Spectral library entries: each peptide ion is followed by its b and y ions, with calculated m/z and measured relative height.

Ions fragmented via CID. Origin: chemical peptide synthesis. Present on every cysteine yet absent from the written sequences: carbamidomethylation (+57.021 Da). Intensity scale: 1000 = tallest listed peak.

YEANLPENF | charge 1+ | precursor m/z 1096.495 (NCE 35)
364.150 : 6 <b3>
409.172 : 5 <y3>
478.193 : 5 <b4>
506.225 : 1000 <y4>
591.277 : 114 <b5>
619.309 : 80 <y5>
688.330 : 21 <b6>
733.352 : 40 <y6>
804.389 : 81 <y7>
817.373 : 43 <b7>
931.416 : 136 <b8>
933.431 : 7 <y8>

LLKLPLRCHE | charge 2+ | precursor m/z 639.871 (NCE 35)
227.175 : 13 <b2>
283.207 : 2 <b5^2>
285.119 : 13 <y2>
355.270 : 58 <b3>
406.198 : 45 <y6^2>
445.150 : 22 <y3>
462.740 : 42 <y7^2>
468.354 : 350 <b4>
526.787 : 302 <y8^2>
565.407 : 47 <b5>
566.345 : 352 <b9^2>
583.329 : 79 <y9^2>
601.251 : 31 <y4>
678.491 : 11 <b6>
714.335 : 20 <y5>
811.388 : 1000 <y6>
834.592 : 29 <b7>
924.472 : 289 <y7>
994.623 : 18 <b8>
1052.567 : 58 <y8>
1131.682 : 7 <b9>
1165.651 : 2 <y9>

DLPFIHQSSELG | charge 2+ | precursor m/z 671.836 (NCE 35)
189.123 : 17 <y2>
229.118 : 18 <b2>
318.166 : 12 <y3>
326.171 : 20 <b3>
362.195 : 6 <b6^2>
379.177 : 7 <y7^2>
405.198 : 23 <y4>
426.224 : 23 <b7^2>
473.239 : 96 <b4>
492.230 : 14 <y5>
509.254 : 20 <y9^2>
513.256 : 23 <b9^2>
557.780 : 520 <y10^2>
577.777 : 577 <b10^2>
586.324 : 63 <b5>
614.322 : 88 <y11^2>
620.289 : 297 <y6>
634.320 : 1000 <b11^2>
723.382 : 16 <b6>
757.348 : 60 <y7>
851.441 : 29 <b7>
870.432 : 35 <y8>
938.473 : 50 <b8>
1017.500 : 11 <y9>
1025.505 : 27 <b9>
1114.553 : 71 <y10>
1154.548 : 568 <b10>

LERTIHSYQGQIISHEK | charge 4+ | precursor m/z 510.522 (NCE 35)
147.113 : 14 <y1>
167.420 : 4 <y4^3>
200.121 : 23 <b3^2>
205.115 : 5 <y5^3>
207.111 : 15 <y3^2>
243.134 : 24 <b2>
250.627 : 39 <y4^2>
250.645 : 39 <b4^2>
250.813 : 39 <b6^3>
276.155 : 47 <y2>
285.496 : 18 <y7^3>
304.503 : 6 <y8^3>
307.169 : 136 <y5^2>
307.187 : 136 <b5^2>
334.179 : 10 <b8^3>
347.189 : 16 <y9^3>
363.711 : 118 <y6^2>
375.716 : 101 <b6^2>
376.865 : 44 <b9^3>
395.872 : 131 <b10^3>
399.235 : 19 <b3>
401.544 : 88 <y10^3>
413.214 : 96 <y3>
419.233 : 97 <b7^2>
427.740 : 43 <y7^2>
430.554 : 16 <y11^3>
438.558 : 143 <b11^3>
456.251 : 94 <y8^2>
476.241 : 119 <y12^3>
476.253 : 119 <b12^3>
500.246 : 712 <y4>
500.283 : 712 <b4>
520.280 : 29 <y9^2>
542.958 : 49 <b14^3>
547.618 : 27 <y14^3>
564.793 : 208 <b9^2>
588.644 : 92 <b15^3>
593.304 : 376 <b10^2>
599.652 : 95 <y15^3>
601.812 : 345 <y10^2>
613.330 : 812 <y5>
613.367 : 812 <b5>
642.666 : 65 <y16^3>
645.328 : 216 <y11^2>
657.333 : 1000 <b11^2>
713.857 : 957 <y12^2>
713.875 : 957 <b12^2>
726.414 : 282 <y6>
750.426 : 36 <b6>
770.399 : 56 <y13^2>
770.418 : 56 <b13^2>
813.934 : 10 <b14^2>
837.458 : 19 <b7>
854.473 : 11 <y7>
882.463 : 5 <b15^2>
911.495 : 14 <y8>
946.984 : 1 <b16^2>
963.495 : 2 <y16^2>
1000.521 : 15 <b8>
1039.553 : 2 <y9>
1128.580 : 2 <b9>
1185.601 : 1 <b10>
1202.616 : 1 <y10>
1289.648 : 1 <y11>
1313.660 : 1 <b11>

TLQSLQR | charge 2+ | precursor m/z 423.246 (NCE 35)
175.119 : 42 <y1>
215.139 : 356 <b2>
252.150 : 1 <y4^2>
303.178 : 74 <y2>
316.180 : 333 <y5^2>
343.198 : 91 <b3>
372.722 : 28 <y6^2>
416.262 : 57 <y3>
430.230 : 9 <b4>
503.294 : 403 <y4>
543.314 : 26 <b5>
631.352 : 1000 <y5>
671.372 : 21 <b6>
744.436 : 4 <y6>

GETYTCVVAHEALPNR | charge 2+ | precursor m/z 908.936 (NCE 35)
288.119 : 10 <b3>
289.162 : 18 <y2>
386.215 : 695 <y3>
451.182 : 29 <b4>
454.241 : 4 <y8^2>
499.299 : 302 <y4>
552.230 : 39 <b5>
553.309 : 39 <y10^2>
570.336 : 581 <y5>
624.272 : 21 <b11^2>
633.325 : 123 <y11^2>
659.790 : 16 <b12^2>
683.848 : 270 <y12^2>
699.378 : 542 <y6>
712.261 : 37 <b6>
716.332 : 3 <b13^2>
765.380 : 273 <y13^2>
811.329 : 74 <b7>
815.904 : 650 <y14^2>
836.437 : 1000 <y7>
880.425 : 27 <y15^2>
981.435 : 99 <b9>
1006.543 : 952 <y9>
1105.611 : 329 <y10>
1118.494 : 294 <b10>
1247.536 : 344 <b11>
1265.642 : 337 <y11>
1318.573 : 283 <b12>
1366.690 : 213 <y12>
1431.657 : 862 <b13>
1528.710 : 14 <b14>
1529.753 : 39 <y13>
1630.801 : 4 <y14>
1642.753 : 25 <b15>

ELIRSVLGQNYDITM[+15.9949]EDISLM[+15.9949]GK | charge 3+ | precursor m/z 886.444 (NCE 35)
276.147 : 8 <y5^2>
300.179 : 22 <b5^2>
351.170 : 119 <y3>
356.218 : 26 <b3>
390.202 : 3 <y7^2>
464.254 : 55 <y4>
498.795 : 38 <b9^2>
512.319 : 50 <b4>
528.241 : 62 <y9^2>
551.286 : 302 <y5>
578.765 : 115 <y10^2>
599.351 : 28 <b5>
635.307 : 31 <y11^2>
637.349 : 126 <b11^2>
664.370 : 97 <y6>
694.862 : 206 <b12^2>
698.420 : 162 <b6>
751.404 : 361 <b13^2>
774.352 : 114 <y13^2>
779.397 : 235 <y7>
811.504 : 375 <b7>
831.373 : 172 <y14^2>
868.525 : 1000 <b8>
875.446 : 200 <b15^2>
895.403 : 37 <y15^2>
908.439 : 210 <y8>
923.914 : 136 <y16^2>
939.967 : 105 <b16^2>
996.584 : 141 <b9>
997.480 : 231 <b17^2>
1029.990 : 8 <y18^2>
1054.022 : 311 <b18^2>
1055.475 : 157 <y9>
1073.506 : 42 <y19^2>
1097.538 : 140 <b19^2>
1110.627 : 55 <b10>
1151.556 : 76 <y20^2>
1156.522 : 310 <y10>
1208.098 : 173 <y21^2>
1227.598 : 156 <b21^2>
1256.109 : 59 <b22^2>
1269.606 : 63 <y11>
1273.690 : 59 <b11>
1384.633 : 107 <y12>
1388.717 : 50 <b12>
1501.801 : 37 <b13>
1547.697 : 7 <y13>
1602.849 : 27 <b14>
1661.740 : 8 <y14>
1749.884 : 6 <b15>

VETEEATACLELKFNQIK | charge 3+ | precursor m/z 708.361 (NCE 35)
229.118 : 42 <b2>
260.197 : 2 <y2>
325.187 : 1 <y5^2>
330.166 : 17 <b3>
388.255 : 5 <y3>
389.235 : 6 <y6^2>
445.777 : 18 <y7^2>
459.209 : 13 <b4>
502.298 : 6 <y4>
510.298 : 13 <y8^2>
566.840 : 17 <y9^2>
588.251 : 16 <b5>
646.855 : 46 <y10^2>
649.367 : 21 <y5>
659.288 : 26 <b6>
682.374 : 41 <y11^2>
732.898 : 75 <y12^2>
760.336 : 5 <b7>
768.416 : 180 <y13^2>
777.462 : 5 <y6>
811.393 : 6 <b14^2>
831.373 : 9 <b8>
868.414 : 254 <b15^2>
890.546 : 16 <y7>
897.459 : 153 <y15^2>
947.983 : 1000 <y16^2>
988.985 : 11 <b17^2>
991.404 : 2 <b9>
1019.588 : 2 <y8>
1104.488 : 1 <b10>
1132.672 : 3 <y9>
1233.530 : 5 <b11>
1292.703 : 1 <y10>
1346.614 : 1 <b12>
1363.740 : 1 <y11>
1535.825 : 1 <y13>